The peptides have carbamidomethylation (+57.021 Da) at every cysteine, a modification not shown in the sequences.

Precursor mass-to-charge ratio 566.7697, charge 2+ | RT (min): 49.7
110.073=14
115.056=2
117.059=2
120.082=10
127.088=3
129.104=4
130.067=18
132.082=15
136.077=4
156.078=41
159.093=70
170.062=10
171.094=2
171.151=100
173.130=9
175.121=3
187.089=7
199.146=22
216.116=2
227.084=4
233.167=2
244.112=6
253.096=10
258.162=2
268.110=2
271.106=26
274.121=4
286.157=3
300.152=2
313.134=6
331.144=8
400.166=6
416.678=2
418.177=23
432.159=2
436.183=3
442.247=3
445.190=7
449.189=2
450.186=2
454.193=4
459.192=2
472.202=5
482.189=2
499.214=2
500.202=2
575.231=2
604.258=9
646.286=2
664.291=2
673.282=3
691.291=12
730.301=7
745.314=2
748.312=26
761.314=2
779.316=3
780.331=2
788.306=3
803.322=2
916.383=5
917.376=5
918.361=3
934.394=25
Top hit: VVWGSWFDH (prob. 0.99)
Formula: C56H69N13O13 | Theoretical neutral mass: 1131.5138 Da | Precursor mass error: +9.8 ppm | Backbone bonds with an ion: 7 of 8 | Residues the ladder does not order: none
Interpreted peaks: 171.151 [a2], 159.093 [imm W], 156.078 [y1], 748.312 [y6], 271.106 [y2], 934.394 [y7], 418.177 [y3], 199.146 [b2], 110.073 [imm H], 691.291 [y5], 253.096 [y2-H2O], 120.082 [imm F], 604.258 [y4], 331.144 [int(WGS)], 730.301 [y6-H2O], 244.112 [int(WG)], 400.166 [y3-H2O], 313.134 [int(WGS-H2O)], 916.383 [y7-H2O], 274.121 [int(SW)], 673.282 [y5-H2O], 442.247 [b4], 286.157 [int(VW)], 216.116 [int(WG-CO)], 258.162 [int(VW-CO)], 449.189 [int(WFD)]

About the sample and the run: The sample derives from Homo sapiens. Fragment ions were generated by HCD.